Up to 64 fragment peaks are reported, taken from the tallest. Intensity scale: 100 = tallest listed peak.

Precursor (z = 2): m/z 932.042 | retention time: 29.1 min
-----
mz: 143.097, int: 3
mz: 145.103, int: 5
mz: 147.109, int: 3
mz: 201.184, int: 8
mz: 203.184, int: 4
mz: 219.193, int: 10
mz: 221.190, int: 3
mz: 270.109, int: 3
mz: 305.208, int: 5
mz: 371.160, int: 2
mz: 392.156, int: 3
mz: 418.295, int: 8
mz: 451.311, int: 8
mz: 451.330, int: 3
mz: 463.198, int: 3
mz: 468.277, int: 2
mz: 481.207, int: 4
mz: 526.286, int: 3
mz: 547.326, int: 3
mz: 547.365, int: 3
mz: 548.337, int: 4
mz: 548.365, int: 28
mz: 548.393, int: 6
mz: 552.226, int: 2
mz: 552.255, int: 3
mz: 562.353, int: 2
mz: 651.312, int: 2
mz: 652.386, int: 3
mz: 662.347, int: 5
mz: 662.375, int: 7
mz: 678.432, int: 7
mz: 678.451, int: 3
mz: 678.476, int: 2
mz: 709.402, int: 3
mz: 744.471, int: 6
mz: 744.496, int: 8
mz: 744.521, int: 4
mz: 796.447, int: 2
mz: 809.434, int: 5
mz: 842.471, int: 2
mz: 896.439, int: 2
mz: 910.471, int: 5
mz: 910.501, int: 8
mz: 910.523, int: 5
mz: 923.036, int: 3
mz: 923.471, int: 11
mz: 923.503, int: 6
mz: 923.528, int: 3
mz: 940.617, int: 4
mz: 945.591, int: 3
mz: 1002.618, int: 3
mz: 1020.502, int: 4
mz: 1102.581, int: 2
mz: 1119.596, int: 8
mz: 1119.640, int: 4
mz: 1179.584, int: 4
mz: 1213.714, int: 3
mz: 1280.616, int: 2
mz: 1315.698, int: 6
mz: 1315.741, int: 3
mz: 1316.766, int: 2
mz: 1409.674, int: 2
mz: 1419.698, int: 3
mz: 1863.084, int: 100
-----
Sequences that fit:
- [iTRAQ8plex]-IEDFNPVPVPK[iTRAQ8plex] (very strong)
PTMs: an iTRAQ 8-plex tag on the N-terminus and an iTRAQ 8-plex tag on K11; Monoisotopic mass: 1862.0763 Da; Matched intensity: 51%; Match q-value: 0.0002; From protein: HP domain-containing protein (Ahy_A04g020442, A0A445DHP5); Protein positions: 25-35; Protein's organism: Arachis hypogaea; Observed mass: 1862.069 Da
What each peak is: 418.30: b1; 451.31: y1; 548.37: y2; 662.38: b3; 744.50: y4; 809.43: b4; 923.04: precursor-H2O^2+; 923.47: b5; 923.53: precursor-NH3^2+; 940.62: y6; 1102.58: b7-NH3; 1119.60: b7; 1315.74: b9; 1316.77: y9; 1863.08: precursor

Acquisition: The biological material was derived from Arachis hypogaea. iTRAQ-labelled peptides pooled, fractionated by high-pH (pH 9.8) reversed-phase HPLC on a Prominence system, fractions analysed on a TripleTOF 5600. Protein cleavage by trypsin. Measured on TripleTOF 5600.